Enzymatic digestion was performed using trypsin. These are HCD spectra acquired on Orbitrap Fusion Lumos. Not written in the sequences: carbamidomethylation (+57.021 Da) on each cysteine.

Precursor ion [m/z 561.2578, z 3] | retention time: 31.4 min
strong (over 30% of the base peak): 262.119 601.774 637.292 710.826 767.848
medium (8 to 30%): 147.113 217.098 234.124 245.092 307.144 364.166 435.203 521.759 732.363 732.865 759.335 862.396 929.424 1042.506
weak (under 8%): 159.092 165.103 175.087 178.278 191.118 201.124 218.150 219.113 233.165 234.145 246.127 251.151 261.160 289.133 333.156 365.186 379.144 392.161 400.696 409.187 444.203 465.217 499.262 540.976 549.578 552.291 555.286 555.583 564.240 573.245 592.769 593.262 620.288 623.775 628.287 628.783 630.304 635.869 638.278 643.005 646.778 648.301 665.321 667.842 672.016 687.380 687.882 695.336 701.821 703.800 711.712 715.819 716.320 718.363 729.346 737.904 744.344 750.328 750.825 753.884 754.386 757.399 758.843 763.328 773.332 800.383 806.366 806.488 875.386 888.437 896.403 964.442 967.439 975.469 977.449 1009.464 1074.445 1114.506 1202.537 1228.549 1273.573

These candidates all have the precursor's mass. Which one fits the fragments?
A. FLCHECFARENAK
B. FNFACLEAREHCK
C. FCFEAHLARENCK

Option B. The counts of b and y ions that match are 4 for A, 19 for B and 3 for C.

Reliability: firm
Labelled peaks:
147.11 → y1
307.14 → y2
444.20 → y3
573.25 → y4
729.35 → y5
800.38 → y6
400.70 → y6^2+
929.42 → y7
465.22 → y7^2+
1042.51 → y8
521.76 → y8^2+
1202.54 → y9
601.77 → y9^2+
1273.57 → y10
637.29 → y10^2+
710.83 → y11^2+
767.85 → y12^2+
262.12 → b2
409.19 → b3
289.13 → y2-18
592.77 → y9-18^2+
593.26 → y9-17^2+
628.29 → y10-18^2+
628.78 → y10-17^2+
701.82 → y11-18^2+
758.84 → y12-18^2+
245.09 → b2-17
392.16 → b3-17
234.12 → a2
555.58 → precursor-17^3+
191.12 → int FA-28
219.11 → int FA
333.16 → int NFA
379.14 → int FAC